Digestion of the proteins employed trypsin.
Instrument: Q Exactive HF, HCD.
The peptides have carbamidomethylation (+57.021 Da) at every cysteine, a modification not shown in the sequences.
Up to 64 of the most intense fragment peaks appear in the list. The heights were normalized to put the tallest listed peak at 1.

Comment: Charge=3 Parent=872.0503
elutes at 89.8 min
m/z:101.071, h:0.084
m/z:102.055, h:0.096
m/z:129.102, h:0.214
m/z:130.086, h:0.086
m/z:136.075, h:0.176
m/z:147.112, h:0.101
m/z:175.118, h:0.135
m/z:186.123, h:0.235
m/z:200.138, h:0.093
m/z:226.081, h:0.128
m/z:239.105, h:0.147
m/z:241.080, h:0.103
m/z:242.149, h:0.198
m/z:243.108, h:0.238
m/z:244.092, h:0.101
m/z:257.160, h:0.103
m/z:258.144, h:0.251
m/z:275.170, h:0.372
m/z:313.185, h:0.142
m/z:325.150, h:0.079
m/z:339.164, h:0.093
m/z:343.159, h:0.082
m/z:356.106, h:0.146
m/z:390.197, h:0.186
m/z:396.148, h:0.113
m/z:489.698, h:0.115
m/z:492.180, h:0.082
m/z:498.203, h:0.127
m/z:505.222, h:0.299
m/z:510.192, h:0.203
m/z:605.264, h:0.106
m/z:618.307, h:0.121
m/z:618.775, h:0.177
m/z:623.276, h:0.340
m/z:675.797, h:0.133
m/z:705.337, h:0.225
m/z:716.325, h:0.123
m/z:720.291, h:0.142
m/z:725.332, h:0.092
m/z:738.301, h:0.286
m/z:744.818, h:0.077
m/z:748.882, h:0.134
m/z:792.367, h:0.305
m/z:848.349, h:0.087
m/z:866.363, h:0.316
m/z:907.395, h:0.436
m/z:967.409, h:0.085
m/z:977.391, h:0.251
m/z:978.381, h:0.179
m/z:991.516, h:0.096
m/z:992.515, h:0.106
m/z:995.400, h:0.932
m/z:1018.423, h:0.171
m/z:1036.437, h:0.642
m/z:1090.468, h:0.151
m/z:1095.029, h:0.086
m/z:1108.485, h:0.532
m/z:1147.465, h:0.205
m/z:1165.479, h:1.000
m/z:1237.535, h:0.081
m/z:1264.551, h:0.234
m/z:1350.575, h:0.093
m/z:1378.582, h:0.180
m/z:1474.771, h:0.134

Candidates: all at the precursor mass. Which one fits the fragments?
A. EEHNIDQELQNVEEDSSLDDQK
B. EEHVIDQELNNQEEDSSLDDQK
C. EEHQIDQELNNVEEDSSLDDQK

Answer A: EEHNIDQELQNVEEDSSLDDQK. The number of matched b and y ions is 24 for A, 12 for B and 17 for C.

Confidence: 0.99
Identified fragments:
101.071: immonium Q
102.055: a1
129.102: y1-H2O
130.086: y1-NH3
147.112: y1
241.080: b2-H2O
242.149: int(LQ)
243.108: int(QN)
244.092: int(DQ)
257.160: y2-H2O
258.144: y2-NH3
275.170: y2
343.159: int(NID)
390.197: y3
396.148: b3
492.180: b4-H2O
498.203: b8²⁺
505.222: y4
510.192: b4
605.264: b5-H2O
618.307: y5
618.775: b10²⁺
623.276: b5
675.797: b11²⁺
705.337: y6
716.325: b12-H2O²⁺
720.291: b6-H2O
725.332: b12²⁺
738.301: b6
744.818: y13-H2O²⁺
792.367: y7
848.349: b7-H2O
866.363: b7
907.395: y8
967.409: a8
977.391: b8-H2O
978.381: b8-NH3
995.400: b8
1018.423: y9-H2O
1036.437: y9
1090.468: b9-H2O
1108.485: b9
1147.465: y10-H2O
1165.479: y10
1264.551: y11
1350.575: b11
1378.582: y12